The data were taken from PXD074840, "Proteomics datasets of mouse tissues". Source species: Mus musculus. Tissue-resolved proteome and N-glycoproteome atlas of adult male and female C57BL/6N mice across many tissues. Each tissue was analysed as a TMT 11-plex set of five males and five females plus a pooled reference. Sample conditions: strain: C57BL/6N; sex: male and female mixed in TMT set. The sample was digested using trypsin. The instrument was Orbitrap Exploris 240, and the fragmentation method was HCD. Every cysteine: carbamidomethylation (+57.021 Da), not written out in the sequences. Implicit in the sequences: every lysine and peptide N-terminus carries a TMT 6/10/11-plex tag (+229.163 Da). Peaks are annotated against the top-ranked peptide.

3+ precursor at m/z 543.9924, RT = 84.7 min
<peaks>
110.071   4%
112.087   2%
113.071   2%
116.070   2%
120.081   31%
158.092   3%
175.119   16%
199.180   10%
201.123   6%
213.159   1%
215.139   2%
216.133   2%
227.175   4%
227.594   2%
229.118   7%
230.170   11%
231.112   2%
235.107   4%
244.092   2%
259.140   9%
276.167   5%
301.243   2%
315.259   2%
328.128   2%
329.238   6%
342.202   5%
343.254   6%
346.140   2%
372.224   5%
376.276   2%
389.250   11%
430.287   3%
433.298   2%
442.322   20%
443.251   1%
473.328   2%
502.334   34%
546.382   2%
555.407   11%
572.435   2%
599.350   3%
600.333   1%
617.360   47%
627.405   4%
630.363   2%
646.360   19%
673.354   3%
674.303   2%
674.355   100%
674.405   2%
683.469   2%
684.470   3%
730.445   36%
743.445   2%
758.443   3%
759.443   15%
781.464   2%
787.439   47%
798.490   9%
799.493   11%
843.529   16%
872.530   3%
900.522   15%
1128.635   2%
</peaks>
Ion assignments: 175.119 [y1] | 276.167 [y2] | 389.250 [y3] | 502.334 [y4] | 617.360 [y5] | 730.445 [y6] | 843.529 [y7] | 343.254 [b1] | 430.287 [b2] | 674.355 [b4] | 787.439 [b5] | 900.522 [b6] | 1128.635 [b8] | 158.092 [y1-NH3] | 259.140 [y2-NH3] | 372.224 [y3-NH3] | 599.350 [y5-H2O] | 600.333 [y5-NH3] | 315.259 [a1] | 646.360 [a4] | 759.443 [a5] | 872.530 [a6] | 199.180 [internal IL-CO] | 201.123 [internal ID-CO] | 215.139 [internal LT] | 227.175 [internal IL] | 229.118 [internal ID] | 342.202 [internal LID] | 443.251 [internal DILT] | 112.087 [immonium R-NH3] | 230.170 [tag ion]
Interpretation: LSDEILIDILTR (0.99)
PTMs: only the fixed ones | Formula: C70[13C]4H129N16[15N]O23 | Calculated monoisotopic mass: 1628.9552 Da | Intensity explained: 75% | Backbone bonds with an ion: 10 of 11 | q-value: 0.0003 | Residues the ladder does not order: D3-E4